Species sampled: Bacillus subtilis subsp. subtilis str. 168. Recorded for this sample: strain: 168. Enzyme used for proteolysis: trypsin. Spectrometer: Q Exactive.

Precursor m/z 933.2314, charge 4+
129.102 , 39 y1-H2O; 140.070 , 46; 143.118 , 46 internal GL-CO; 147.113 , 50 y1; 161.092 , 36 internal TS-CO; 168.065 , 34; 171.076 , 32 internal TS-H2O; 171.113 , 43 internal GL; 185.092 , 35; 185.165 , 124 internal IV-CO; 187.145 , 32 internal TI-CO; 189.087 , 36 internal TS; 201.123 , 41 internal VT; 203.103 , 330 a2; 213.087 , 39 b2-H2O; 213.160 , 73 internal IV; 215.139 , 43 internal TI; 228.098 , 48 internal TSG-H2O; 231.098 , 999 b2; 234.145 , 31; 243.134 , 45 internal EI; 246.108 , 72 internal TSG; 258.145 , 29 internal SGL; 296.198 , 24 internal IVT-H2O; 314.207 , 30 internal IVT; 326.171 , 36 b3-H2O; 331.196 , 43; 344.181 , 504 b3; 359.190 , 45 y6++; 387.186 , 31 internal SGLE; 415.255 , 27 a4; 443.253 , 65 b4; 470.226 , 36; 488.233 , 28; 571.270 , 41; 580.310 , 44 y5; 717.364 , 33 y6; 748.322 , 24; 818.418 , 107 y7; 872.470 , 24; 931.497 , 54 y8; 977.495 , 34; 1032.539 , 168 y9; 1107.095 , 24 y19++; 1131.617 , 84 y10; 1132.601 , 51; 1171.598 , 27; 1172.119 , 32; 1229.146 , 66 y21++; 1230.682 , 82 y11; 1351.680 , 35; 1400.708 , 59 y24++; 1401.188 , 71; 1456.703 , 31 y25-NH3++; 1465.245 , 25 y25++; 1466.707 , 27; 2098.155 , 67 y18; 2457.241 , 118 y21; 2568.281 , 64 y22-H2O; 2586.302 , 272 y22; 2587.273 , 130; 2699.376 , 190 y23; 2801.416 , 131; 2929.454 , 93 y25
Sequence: TEIVTSGLETIEDEDLIERENIVVTLTHNGYVK
Probability: 99%
Mods: none
Elemental formula: C162H265N41O59
Explained intensity: 84%
Protein: DNA gyrase subunit A (gyrA, P05653)
Location: 485-517
Protein's organism: Bacillus subtilis
Order not fixed by the main ion series: T1-E2, T5-L8, D13-E14, L16-I22, N29-V32